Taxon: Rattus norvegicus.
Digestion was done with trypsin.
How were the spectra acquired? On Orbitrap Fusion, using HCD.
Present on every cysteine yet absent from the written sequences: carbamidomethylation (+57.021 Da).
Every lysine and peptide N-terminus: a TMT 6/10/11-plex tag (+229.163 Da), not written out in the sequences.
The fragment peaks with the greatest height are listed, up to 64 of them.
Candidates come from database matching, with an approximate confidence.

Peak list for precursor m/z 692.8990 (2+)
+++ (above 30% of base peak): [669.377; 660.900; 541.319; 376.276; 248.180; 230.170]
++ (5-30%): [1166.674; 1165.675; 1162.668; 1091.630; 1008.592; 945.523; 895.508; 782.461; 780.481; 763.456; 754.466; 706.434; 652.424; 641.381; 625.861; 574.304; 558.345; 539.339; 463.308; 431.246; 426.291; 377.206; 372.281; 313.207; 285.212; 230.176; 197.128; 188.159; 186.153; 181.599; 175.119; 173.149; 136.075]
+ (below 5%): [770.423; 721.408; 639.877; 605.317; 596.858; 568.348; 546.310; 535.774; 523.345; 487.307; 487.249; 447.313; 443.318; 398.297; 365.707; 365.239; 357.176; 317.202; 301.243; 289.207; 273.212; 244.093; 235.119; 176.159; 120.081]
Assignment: M[+15.9949]LDQLYK [99%]
PTMs: oxidation on M1; Matched intensity: 56%; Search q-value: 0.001; Species: Rattus norvegicus; Measured neutral mass: 1383.783 Da; Order not fixed by the main ion series: none
Peak labels: 136.075 [imm(Y)], 230.170 [cleaved tag], 376.276 [y1], 377.206 [b1], 426.291 [b2-64], 539.339 [y2], 541.319 [b3-64], 605.317 [b3], 652.424 [y3], 660.900 [prec-64(2+)], 669.377 [b4-64], 763.456 [y4-17], 780.481 [y4], 782.461 [b5-64], 895.508 [y5], 945.523 [b6-64], 1008.592 [y6]